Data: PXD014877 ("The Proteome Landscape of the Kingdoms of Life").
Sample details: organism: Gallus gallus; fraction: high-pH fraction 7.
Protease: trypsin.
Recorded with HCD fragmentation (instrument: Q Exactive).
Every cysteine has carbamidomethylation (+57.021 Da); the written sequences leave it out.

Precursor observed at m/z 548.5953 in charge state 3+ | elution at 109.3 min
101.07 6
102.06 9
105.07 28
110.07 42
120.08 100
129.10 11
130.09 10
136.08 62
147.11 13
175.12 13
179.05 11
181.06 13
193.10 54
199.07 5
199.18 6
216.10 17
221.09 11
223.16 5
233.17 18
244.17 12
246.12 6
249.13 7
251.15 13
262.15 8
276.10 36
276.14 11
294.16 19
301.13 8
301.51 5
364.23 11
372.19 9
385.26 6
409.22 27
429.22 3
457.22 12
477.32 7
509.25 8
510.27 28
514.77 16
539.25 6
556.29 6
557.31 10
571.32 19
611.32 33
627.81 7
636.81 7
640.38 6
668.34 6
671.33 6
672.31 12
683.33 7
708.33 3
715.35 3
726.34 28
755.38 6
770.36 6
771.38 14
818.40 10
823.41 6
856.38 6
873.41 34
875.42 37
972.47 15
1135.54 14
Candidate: SQGVHYVFDTTFSR, fairly confident
Chemical formula: C74H106N20O23
Precursor mass error: -6.0 ppm
Explained intensity: 54%
Backbone bonds with an ion: 11 of 13
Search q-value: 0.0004
Protein match: Nuclear prelamin A recognition factor-like protein (NARFL, A0A8V0Z7C1)
Organism: Gallus gallus
Stretches of unproven order: S1-Q2, G3-V4
What each peak is:
- 120.08: immonium F
- 136.08: immonium Y
- 110.07: immonium H
- 873.41: y7
- 611.32: y5
- 726.34: y6
- 510.27: y4
- 409.22: y3
- 294.16: internal-GVH
- 216.10: b2
- 972.47: y8
- 771.38: b7
- 1135.54: y9
- 175.12: y1
- 672.31: b6
- 457.22: internal-GVHY
- 509.25: b5
- 301.13: internal-HY
- 262.15: y2
- 636.81: y10^2+
- 101.07: immonium Q
- 856.38: y7-17
- 246.12: b5-18^2+
- 770.36: y13-17^2+
- 199.07: b2-17
- 708.33: y6-18